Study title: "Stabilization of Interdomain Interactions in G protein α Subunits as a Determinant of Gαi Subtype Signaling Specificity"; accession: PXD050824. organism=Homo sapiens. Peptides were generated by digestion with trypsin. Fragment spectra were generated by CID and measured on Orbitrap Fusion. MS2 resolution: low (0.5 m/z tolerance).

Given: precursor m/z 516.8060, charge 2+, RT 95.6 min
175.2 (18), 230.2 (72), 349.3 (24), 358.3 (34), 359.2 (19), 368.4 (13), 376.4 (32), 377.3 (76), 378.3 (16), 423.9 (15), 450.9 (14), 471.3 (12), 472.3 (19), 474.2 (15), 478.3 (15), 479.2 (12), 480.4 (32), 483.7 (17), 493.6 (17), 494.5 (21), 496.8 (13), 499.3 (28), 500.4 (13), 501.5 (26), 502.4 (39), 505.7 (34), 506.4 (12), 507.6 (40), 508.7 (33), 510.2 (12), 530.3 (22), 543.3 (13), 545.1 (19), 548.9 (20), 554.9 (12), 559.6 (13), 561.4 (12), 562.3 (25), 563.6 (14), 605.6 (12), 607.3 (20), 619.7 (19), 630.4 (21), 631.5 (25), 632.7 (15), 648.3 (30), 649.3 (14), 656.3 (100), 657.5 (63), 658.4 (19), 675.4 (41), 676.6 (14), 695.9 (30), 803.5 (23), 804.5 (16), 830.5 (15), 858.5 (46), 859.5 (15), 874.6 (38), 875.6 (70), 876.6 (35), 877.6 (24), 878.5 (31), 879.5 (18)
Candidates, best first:
* (+229.16)-FPSSPLR, 0.95
Mods: a TMT 6/10/11-plex tag on the N-terminus
Theoretical neutral mass: 1031.5967 Da
Mass error: +0.8 ppm
Share of listed intensity explained: 28%
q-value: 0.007
From protein: Retinoblastoma-associated protein (RB1, P06400)
Residues: 792-798
Stretches of unproven order: P5-L6
Labelled peaks:
y1: 175.2
y4: 472.3
y6: 656.3
b1: 377.3
b2: 474.2
b3: 561.4
b4: 648.3
b6: 858.5
b3-H2O: 543.3
b4-H2O: 630.4
a1: 349.3
precursor-H2O^2: 507.6
b1 iso1: 378.3
b4 iso1: 649.3
b6 iso1: 859.5